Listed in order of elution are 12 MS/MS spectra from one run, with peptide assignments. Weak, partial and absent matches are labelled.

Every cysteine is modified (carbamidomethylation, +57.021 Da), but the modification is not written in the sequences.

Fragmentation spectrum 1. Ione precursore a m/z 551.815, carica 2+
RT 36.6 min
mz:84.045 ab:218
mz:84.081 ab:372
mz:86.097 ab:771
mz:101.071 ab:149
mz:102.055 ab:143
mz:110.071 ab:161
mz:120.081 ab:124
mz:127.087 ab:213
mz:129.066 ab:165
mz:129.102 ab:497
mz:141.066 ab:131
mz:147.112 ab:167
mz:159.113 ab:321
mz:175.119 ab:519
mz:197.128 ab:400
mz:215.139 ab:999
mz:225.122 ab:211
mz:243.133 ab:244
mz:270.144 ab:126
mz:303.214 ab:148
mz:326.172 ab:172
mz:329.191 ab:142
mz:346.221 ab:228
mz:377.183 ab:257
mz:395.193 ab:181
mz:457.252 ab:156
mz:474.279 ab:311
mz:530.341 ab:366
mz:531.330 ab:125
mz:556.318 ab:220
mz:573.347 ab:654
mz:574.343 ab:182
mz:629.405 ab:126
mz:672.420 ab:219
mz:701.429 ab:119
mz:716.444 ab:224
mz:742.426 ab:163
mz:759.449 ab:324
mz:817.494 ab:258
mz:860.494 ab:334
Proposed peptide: ELTSVVQK(carb)R
How sure: fairly high
Could also be: none found
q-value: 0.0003
Ion assignments: 84.045 [E-H2O immonium], 86.097 [L/I immonium], 101.071 [Q immonium], 102.055 [a1], 175.119 [y1], 215.139 [a2], 225.122 [b2-H2O], 243.133 [b2], 326.172 [b3-H2O], 329.191 [y2-NH3], 346.221 [y2], 457.252 [y3-NH3], 474.279 [y3], 556.318 [y4-NH3], 573.347 [y4], 672.420 [y5], 742.426 [y6-NH3], 759.449 [y6], 860.494 [y7]

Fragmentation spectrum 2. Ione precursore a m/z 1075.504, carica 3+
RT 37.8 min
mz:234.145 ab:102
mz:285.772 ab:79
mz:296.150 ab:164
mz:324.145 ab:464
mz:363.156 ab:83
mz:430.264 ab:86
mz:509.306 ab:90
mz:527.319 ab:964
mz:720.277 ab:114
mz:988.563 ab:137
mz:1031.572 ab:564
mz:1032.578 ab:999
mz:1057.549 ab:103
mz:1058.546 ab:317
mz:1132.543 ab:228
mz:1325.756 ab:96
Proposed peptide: HWSHGDGTYYGKGEGGACSLNPHGGLPPVSK at M+2
How sure: low
Could also be: none found
Ion assignments: 234.145 [y2], 296.150 [a2], 324.145 [b2], 430.264 [y4], 509.306 [y5-H2O], 527.319 [y5], 720.277 [b6], 988.563 [y10]

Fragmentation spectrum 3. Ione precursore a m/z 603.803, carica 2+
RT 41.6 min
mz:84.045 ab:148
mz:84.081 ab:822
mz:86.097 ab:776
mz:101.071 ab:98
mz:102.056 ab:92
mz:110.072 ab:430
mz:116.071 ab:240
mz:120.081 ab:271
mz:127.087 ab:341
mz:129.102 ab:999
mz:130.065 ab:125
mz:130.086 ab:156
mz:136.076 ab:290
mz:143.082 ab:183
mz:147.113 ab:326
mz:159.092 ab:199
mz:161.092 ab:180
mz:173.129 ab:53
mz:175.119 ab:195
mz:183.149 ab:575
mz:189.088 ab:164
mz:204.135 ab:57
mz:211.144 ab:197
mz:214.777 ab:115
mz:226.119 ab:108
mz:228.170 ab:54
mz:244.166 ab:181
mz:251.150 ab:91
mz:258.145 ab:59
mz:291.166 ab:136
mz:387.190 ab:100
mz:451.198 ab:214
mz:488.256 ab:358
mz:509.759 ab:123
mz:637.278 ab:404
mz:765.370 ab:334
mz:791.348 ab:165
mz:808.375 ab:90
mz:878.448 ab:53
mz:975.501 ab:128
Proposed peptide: (carb)-STPIKWCSGK
How sure: medium
Could also be: none found
Ion assignments: 84.081 [K-NH3 immonium], 86.097 [L/I immonium], 129.102 [y1-H2O], 130.086 [y1-NH3], 147.113 [y1], 159.092 [W immonium], 204.135 [y2], 291.166 [y3], 451.198 [y4], 488.256 [y8²⁺], 637.278 [y5], 765.370 [y6], 878.448 [y7], 975.501 [y8]

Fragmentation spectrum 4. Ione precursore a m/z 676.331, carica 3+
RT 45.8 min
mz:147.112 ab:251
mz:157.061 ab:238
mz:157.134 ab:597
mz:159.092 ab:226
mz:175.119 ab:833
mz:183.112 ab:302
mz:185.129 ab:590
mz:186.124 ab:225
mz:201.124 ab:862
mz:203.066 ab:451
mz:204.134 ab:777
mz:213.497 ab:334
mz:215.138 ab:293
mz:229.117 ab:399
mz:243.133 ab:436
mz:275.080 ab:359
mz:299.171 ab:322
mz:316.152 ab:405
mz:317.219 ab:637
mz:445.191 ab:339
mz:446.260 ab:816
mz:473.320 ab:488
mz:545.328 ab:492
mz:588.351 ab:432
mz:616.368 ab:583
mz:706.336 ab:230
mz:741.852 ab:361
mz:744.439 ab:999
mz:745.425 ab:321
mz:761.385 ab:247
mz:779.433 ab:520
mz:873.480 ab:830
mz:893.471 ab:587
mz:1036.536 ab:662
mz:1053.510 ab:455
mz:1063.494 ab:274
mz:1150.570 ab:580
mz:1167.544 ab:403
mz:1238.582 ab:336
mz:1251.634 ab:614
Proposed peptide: SDIEVACTNYEGVDAVKR at M+1
How sure: fairly high
Could also be: none found
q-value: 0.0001
Ion assignments: 175.119 [y1], 203.066 [b2], 316.152 [b3], 445.191 [b4], 473.320 [y4], 588.351 [y5], 706.336 [y12²⁺], 741.852 [y13²⁺], 744.439 [y7], 873.480 [y8], 1036.536 [y9], 1150.570 [y10], 1251.634 [y11]

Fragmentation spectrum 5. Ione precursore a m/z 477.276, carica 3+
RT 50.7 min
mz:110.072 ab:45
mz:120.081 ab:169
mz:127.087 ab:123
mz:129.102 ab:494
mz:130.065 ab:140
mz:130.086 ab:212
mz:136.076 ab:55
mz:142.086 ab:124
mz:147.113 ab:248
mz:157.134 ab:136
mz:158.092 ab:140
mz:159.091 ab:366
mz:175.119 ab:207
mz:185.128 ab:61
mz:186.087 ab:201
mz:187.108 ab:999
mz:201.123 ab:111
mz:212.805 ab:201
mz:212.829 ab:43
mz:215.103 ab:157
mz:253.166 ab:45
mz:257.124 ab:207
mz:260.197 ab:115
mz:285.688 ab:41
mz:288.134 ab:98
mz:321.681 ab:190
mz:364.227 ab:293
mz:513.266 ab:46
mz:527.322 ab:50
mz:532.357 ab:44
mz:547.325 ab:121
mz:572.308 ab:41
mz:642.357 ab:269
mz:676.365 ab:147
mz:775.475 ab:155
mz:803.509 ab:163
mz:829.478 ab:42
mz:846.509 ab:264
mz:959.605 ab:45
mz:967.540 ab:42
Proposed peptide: DVNAAIASIK(carb)TKR
How sure: very low
Could also be: DVNAAIASIKTK(carb)R - very low
The fragments leave the site open.
Ion assignments (best match): 158.092 [y1-NH3], 175.119 [y1], 187.108 [a2], 215.103 [b2], 257.124 [internal NAA], 775.475 [y6], 829.478 [y7-NH3], 846.509 [y7], 959.605 [y8]

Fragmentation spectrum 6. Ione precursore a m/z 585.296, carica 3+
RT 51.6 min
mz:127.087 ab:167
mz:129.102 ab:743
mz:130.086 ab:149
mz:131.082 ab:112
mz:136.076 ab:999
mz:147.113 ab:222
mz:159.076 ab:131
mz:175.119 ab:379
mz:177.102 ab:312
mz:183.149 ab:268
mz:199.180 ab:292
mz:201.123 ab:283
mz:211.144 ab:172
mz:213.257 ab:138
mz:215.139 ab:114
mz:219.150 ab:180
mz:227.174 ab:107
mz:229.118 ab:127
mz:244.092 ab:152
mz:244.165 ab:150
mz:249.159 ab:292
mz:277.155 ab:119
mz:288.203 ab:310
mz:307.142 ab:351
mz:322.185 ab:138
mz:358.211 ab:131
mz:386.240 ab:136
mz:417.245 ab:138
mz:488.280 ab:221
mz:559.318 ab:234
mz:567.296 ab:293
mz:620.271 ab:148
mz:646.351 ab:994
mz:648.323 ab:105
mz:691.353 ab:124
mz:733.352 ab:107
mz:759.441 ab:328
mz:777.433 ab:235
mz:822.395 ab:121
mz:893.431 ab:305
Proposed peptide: KM(ox)TDQINEPIFLCK at M+1
How sure: fairly high
Could also be: none found
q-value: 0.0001
Ion assignments: 129.102 [y1-H2O], 130.086 [y1-NH3], 147.113 [y1], 307.142 [y2], 567.296 [y4], 620.271 [b5], 733.352 [b6], 777.433 [y6]

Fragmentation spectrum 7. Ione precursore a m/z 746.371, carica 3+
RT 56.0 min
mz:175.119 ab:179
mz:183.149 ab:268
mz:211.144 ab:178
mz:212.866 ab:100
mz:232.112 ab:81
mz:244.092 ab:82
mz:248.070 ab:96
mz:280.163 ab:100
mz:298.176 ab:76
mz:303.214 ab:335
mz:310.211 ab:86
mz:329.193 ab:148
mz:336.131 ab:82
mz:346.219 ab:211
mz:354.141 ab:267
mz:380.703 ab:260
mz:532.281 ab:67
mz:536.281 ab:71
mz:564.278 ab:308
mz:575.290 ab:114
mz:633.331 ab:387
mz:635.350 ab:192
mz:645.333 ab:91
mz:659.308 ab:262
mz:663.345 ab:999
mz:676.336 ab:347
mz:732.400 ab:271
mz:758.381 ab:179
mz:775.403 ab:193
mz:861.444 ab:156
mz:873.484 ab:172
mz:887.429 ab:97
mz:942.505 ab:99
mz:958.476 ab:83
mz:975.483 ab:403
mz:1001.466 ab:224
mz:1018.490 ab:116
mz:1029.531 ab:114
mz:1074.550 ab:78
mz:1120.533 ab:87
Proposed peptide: unassigned

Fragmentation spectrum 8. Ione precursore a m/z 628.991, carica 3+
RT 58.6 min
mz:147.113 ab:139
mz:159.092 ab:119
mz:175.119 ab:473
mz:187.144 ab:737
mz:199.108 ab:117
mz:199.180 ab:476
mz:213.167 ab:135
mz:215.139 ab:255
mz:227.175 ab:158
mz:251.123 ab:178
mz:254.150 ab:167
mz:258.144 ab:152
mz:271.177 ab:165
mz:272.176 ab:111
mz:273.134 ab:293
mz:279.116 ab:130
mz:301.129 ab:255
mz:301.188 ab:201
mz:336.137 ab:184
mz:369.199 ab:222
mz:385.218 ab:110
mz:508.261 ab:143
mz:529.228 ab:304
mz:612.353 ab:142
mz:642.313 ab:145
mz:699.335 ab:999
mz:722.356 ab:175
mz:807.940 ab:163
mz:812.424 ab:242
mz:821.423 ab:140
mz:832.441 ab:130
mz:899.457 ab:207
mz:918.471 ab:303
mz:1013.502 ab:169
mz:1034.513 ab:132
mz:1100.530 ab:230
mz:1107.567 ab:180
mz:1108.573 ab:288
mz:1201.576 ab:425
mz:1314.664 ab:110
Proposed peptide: VK(carb)NWITSNSLGLCGHR
How sure: fairly high
Could also be: none found
Ion assignments: 159.092 [W immonium], 175.119 [y1], 187.144 [internal IT-CO], 215.139 [internal IT], 254.150 [b2-NH3], 258.144 [internal SLG], 271.177 [b2], 273.134 [internal NW-CO], 301.129 [internal NW], 369.199 [y3], 385.218 [b3], 529.228 [y4], 642.313 [y5], 699.335 [y6], 812.424 [y7], 899.457 [y8], 1013.502 [y9], 1100.530 [y10], 1201.576 [y11], 1314.664 [y12]

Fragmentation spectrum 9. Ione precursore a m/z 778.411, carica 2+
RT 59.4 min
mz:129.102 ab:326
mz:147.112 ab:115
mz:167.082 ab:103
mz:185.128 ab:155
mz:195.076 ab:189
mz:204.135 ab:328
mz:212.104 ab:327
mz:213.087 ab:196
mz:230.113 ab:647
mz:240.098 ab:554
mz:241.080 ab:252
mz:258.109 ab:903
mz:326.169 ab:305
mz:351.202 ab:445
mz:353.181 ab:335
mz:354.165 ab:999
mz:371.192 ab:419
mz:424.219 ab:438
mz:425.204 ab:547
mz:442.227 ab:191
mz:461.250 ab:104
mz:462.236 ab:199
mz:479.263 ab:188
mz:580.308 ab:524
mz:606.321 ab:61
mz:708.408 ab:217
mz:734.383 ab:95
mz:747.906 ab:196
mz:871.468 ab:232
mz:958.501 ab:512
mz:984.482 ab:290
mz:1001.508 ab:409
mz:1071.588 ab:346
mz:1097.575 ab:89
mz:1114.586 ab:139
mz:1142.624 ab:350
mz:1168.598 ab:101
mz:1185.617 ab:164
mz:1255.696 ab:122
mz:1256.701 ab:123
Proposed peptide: unknown

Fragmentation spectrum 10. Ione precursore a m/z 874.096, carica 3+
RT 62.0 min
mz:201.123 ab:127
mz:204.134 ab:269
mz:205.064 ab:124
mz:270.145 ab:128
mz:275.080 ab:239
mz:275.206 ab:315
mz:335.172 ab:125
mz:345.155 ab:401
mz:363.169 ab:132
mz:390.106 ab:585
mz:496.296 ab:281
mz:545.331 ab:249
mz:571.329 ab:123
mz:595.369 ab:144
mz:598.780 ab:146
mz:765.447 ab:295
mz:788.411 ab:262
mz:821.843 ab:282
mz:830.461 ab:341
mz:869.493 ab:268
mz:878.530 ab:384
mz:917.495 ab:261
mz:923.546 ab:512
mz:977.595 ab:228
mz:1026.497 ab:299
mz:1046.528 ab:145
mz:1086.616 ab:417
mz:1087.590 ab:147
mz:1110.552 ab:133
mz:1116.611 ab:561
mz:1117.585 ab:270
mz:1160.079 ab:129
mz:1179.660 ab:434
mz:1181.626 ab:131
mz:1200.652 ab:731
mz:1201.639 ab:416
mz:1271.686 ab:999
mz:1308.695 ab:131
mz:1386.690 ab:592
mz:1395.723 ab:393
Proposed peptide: CNDVHDGKGGALSESDVLTEFLKK at M+1
How sure: fairly high
Could also be: none found
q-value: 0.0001
Ion assignments: 275.080 [b2], 275.206 [y2], 390.106 [b3], 765.447 [y6], 821.843 [b16²⁺], 878.530 [y7], 977.595 [y8], 1179.660 [y10], 1308.695 [y11], 1395.723 [y12]

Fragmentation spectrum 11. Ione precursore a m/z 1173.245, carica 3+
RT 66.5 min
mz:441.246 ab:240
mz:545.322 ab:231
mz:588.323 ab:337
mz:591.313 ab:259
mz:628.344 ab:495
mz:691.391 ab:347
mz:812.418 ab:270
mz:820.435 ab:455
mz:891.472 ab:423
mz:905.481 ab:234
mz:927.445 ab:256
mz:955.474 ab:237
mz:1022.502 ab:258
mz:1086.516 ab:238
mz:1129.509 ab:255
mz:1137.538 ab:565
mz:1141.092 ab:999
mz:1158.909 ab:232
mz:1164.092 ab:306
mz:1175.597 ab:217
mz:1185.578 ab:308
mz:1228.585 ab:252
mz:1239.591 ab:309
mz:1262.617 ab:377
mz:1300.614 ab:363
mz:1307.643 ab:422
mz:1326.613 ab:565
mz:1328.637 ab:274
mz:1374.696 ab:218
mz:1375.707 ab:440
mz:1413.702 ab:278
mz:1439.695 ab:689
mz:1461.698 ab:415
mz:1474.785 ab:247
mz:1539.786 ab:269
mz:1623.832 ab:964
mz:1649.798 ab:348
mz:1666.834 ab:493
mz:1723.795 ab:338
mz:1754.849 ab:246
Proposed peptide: unknown

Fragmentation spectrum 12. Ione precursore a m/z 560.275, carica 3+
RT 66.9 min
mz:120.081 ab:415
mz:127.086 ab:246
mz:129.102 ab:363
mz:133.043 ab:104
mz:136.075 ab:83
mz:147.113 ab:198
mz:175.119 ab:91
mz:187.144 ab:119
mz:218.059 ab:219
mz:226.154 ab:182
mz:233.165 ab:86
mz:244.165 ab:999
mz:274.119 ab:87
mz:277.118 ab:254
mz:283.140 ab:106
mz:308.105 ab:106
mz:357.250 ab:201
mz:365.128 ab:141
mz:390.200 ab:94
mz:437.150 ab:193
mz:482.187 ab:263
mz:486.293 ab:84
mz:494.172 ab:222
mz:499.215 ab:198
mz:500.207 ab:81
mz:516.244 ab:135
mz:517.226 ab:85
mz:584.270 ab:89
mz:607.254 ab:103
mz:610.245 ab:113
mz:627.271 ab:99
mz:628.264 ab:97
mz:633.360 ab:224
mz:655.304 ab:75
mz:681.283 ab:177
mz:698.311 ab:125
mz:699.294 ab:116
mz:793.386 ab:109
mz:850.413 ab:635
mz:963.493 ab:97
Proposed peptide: ETDK(carb)QALGCFELPK
How sure: fairly high
Could also be: (carb)-ETDKQALGCFELPK - very low
The fragments leave the site open.
Ion assignments (best match): 120.081 [F immonium], 129.102 [y1-H2O], 133.043 [C(cam) immonium], 147.113 [y1], 218.059 [internal GC], 226.154 [y2-H2O], 244.165 [y2], 277.118 [internal FE], 308.105 [internal CF], 357.250 [y3], 365.128 [internal GCF], 390.200 [internal FEL], 437.150 [internal CFE], 486.293 [y4], 494.172 [internal GCFE], 499.215 [b4-H2O], 516.244 [internal TDK(carb)Q], 517.226 [b4], 627.271 [b5-H2O], 628.264 [b5-NH3], 633.360 [y5], 698.311 [b6-H2O], 699.294 [b6-NH3], 793.386 [y6], 850.413 [y7], 963.493 [y8]

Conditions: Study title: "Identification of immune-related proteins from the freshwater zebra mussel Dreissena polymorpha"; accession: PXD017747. Sample organism: Dreissena polymorpha. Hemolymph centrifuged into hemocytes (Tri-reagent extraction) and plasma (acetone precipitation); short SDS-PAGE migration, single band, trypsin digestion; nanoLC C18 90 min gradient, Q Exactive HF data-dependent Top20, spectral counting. The digest was prepared with trypsin. Source instrument: Q Exactive HF.